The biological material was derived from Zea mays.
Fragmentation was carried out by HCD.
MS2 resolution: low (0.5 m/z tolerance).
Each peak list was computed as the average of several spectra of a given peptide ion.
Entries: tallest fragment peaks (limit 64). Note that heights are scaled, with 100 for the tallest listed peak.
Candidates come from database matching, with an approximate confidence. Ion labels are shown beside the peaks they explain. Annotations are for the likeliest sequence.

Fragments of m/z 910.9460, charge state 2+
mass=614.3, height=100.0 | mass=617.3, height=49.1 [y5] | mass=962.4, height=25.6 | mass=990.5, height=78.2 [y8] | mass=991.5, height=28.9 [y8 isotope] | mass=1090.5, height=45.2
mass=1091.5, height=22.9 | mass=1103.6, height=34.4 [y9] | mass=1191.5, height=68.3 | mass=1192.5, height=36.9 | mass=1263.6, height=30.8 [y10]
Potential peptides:
- EANDQC(+57.02)ILLFNEVQK | 0.90
Order taken from the database: E1-Q5, L8-F10, N11-K15